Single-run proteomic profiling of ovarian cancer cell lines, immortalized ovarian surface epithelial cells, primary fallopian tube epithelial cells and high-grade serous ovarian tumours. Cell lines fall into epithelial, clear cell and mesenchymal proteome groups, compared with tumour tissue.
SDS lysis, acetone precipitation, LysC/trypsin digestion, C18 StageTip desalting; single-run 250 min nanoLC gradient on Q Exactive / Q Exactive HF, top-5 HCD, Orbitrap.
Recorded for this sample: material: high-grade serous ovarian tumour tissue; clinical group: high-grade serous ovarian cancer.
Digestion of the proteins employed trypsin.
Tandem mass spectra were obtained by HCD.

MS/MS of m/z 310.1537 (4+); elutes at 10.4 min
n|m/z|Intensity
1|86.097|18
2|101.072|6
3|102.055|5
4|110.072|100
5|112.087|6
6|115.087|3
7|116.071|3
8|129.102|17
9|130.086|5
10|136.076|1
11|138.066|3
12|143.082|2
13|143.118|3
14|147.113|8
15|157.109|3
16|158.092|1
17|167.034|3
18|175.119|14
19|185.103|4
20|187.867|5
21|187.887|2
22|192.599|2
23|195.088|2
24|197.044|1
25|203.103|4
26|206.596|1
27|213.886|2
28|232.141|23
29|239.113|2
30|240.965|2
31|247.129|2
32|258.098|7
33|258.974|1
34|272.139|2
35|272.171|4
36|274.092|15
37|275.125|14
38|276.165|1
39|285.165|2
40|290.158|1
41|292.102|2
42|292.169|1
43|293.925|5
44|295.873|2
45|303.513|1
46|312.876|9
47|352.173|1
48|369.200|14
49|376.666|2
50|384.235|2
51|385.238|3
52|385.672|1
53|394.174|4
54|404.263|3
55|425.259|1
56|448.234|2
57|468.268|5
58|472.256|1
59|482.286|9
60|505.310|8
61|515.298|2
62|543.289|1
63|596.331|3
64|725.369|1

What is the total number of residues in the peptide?
Number of residues: 10.

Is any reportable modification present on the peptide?
No modification to report.

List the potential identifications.
HHHTEQVHGR [0.99]

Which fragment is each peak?
imm. Q = 101.072, imm. E = 102.055, imm. H = 110.072, imm. R-17 = 112.087, b(2)(2+) = 138.066, y(1)-18 = 157.109, y(1)-17 = 158.092, y(1) = 175.119, y(3)(2+) = 185.103, internal-HG = 195.088, b(3)(2+) = 206.596, y(2) = 232.141, internal-HT = 239.113, a(2) = 247.129, b(2) = 275.125, y(3)-17 = 352.173, y(3) = 369.200, b(6)-18(2+) = 376.666, b(6)(2+) = 385.672, b(3)-18 = 394.174, y(4) = 468.268, y(5) = 596.331, y(6) = 725.369

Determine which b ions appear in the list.
b2, b3 and b6.